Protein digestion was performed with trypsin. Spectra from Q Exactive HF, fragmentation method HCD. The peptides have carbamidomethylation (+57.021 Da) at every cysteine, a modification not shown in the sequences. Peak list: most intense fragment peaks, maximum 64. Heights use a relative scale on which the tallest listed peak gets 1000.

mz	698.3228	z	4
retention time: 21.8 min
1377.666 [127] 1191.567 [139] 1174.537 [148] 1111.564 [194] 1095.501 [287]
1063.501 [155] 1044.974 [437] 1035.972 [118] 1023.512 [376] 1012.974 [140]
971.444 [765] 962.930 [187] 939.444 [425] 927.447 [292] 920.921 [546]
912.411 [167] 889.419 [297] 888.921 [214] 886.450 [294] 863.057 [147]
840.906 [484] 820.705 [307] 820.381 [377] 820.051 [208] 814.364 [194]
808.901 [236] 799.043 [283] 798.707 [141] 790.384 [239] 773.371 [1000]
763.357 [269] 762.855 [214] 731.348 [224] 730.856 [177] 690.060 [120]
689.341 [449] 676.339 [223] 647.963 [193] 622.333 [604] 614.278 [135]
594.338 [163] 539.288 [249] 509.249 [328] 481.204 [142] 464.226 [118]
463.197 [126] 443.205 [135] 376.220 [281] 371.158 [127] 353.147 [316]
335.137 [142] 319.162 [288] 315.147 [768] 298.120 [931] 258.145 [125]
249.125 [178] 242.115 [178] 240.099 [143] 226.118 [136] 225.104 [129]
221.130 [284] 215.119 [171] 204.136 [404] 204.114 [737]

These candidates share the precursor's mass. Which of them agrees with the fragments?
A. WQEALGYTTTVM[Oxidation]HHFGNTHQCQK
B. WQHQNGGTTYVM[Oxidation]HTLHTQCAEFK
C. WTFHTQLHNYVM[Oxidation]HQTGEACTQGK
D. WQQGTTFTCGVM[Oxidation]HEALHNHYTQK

Selected: D, WQQGTTFTCGVM[Oxidation]HEALHNHYTQK.

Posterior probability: 0.99
Peak assignments: 376.22 y3, 539.29 y4, 676.34 y5, 226.12 y5^3+, 790.38 y6, 927.45 y7, 464.23 y7^2+, 1111.56 y9, 1377.67 y11, 689.34 y11^2+, 762.86 y12^2+, 840.91 y14^2+, 920.92 y15^2+, 614.28 y15^3+, 971.44 y16^2+, 647.96 y16^3+, 1044.97 y17^2+, 1095.50 y18^2+, 1174.54 y20^2+, 315.15 b2, 443.21 b3, 258.15 y2-NH3, 773.37 y6-NH3, 1023.51 y8-NH3, 730.86 y12-CH4SO^2+, 808.90 y14-CH4SO^2+, 888.92 y15-CH4SO^2+, 912.41 y15-NH3^2+, 939.44 y16-CH4SO^2+, 962.93 y16-NH3^2+, 1012.97 y17-CH4SO^2+, 1035.97 y17-H2O^2+, 1063.50 y18-CH4SO^2+, 298.12 b2-NH3, 221.13 internal TF-CO, 249.13 internal TF, 763.36 y12^2+ isotope, 889.42 y15-CH4SO^2+ isotope